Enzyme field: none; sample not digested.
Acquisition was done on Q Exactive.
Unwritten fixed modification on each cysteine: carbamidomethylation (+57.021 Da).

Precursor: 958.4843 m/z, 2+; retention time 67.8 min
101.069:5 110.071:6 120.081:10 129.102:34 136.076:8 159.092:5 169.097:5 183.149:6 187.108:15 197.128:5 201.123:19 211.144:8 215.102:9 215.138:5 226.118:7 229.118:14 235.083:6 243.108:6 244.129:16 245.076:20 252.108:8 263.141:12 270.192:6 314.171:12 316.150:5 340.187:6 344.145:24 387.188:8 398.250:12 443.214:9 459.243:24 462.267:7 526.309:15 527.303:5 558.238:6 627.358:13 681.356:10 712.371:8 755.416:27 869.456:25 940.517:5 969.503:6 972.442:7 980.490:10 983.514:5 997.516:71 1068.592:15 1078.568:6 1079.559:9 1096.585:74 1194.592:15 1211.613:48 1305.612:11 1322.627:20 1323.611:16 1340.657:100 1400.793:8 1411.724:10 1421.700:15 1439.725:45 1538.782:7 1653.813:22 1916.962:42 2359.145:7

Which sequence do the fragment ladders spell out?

The neutral mass calculated from the precursor m/z 958.4843 and charge 2+ is 1914.954 Da.

The b ions, taken from the N-terminus, build up from a proton (1.007):
b2 270.192: +269.185 = a gap that may be L/I + R (this step gives no order)
b3 398.250: +128.058 = Q
b4 526.309: +128.059 = Q
b5 627.358: +101.049 = T
b6 755.416: +128.058 = Q
b7 869.456: +114.040 = N
b8 997.516: +128.060 = Q
b9 1096.585: +99.069 = V
b10 1211.613: +115.028 = D
b11 1340.657: +129.044 = E
b12 1439.725: +99.068 = V
b13 1538.782: +99.057 = V
b14 1653.813: +115.031 = D
The last b ion falls 244.14 short of MH+ minus water, which corresponds to a gap that may be F + P, or L/I + M (this step gives no order)

Sequence with mass gaps: {269.185}QQTQNQVDEVVD{244.14}.

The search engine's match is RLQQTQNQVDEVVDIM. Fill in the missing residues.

Gap 269.185 -> RL (269.185)
Gap 244.14 -> IM (244.125)
Its calculated mass is 1914.947 Da, and the precursor gives 1914.954.

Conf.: 0.99
Explained peaks:
- 263.141: y2
- 270.192: b2
- 398.250: b3
- 526.309: b4
- 627.358: b5
- 755.416: b6
- 869.456: b7
- 997.516: b8
- 1096.585: b9
- 1211.613: b10
- 1340.657: b11
- 1439.725: b12
- 1538.782: b13
- 1653.813: b14
- 980.490: b8-NH3
- 1078.568: b9-H2O
- 1079.559: b9-NH3
- 1194.592: b10-NH3
- 1421.700: b12-H2O
- 1068.592: a9
- 1411.724: a12
- 187.108: int(VD-CO)
- 201.123: int(EV-CO)
- 215.102: int(VD)
- 229.118: int(EV)
- 243.108: int(QN)
- 245.076: int(DE)
- 314.171: int(VVD)
- 344.145: int(VDE)
- 443.214: int(VDEV)
- 101.069: imm. Q